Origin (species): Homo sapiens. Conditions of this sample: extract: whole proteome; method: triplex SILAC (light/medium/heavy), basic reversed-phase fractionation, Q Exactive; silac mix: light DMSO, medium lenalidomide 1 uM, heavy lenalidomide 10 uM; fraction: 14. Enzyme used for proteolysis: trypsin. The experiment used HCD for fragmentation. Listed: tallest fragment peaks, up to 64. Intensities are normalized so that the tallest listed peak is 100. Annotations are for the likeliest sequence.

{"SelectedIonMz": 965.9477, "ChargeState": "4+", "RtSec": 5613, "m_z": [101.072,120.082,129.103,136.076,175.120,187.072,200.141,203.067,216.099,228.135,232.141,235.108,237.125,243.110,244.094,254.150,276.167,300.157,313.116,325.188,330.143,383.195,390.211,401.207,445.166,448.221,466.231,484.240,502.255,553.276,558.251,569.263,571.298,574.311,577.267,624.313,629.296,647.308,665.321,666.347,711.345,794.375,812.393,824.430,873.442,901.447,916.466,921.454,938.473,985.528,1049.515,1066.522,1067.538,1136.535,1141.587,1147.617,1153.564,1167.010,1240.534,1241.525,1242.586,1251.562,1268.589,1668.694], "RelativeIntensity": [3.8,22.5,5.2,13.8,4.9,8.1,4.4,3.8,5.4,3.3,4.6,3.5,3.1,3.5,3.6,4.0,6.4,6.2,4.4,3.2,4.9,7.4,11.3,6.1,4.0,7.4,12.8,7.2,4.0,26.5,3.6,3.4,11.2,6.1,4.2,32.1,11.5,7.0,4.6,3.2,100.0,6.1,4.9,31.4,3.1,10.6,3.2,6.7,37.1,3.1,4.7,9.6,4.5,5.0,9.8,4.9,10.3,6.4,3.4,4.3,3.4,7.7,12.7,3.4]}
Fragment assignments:
y1	175.120
y2	276.167
y3	390.211
y4	553.276
y5	624.313
y6	711.345
y7	824.430
y8	938.473
y9	1066.522
y10	1153.564
y11	1268.589
b2	187.072
b3	300.157
b4	401.207
b5	502.255
b6	665.321
b7	812.393
b21 2+	1167.010
b22 2+	1240.534
y8-NH3	921.454
y9-NH3	1049.515
y10-NH3	1136.535
y11-NH3	1251.562
b4-H2O	383.195
b5-H2O	484.240
b6-H2O	647.308
b7-H2O	794.375
int. AK	200.141
int. DS	203.067
int. SQ	216.099
int. FS	235.108
int. QN	243.110
int. QD	244.094
int. SQN	330.143
int. DSQN	445.166
Imm-Q	101.072
Imm-F	120.082
Imm-Y	136.076
Putative peptide: EGITTYFSGNC[Carbamidomethyl]TMEDAKLAQDFLDSQNLSAYNTR, 99%
Modifications: carbamidomethylation on C11; Calculated mass: 3859.7305 Da; Mass error: +8.1 ppm; Bond coverage: 19 of 33; Source protein: Dipeptidyl peptidase 3 (DPP3, Q9NY33); Residues: 166-199; Organism: Homo sapiens; Order not fixed by the main ion series: E1-G2, S8-D21
Likely also present: AGVDYAPNLPPFPSPADVKETMTPGYPQDLDIIDGR [z=4] - b3 228.135, y2 232.141, b6 577.267, b9 901.447, y10 1141.587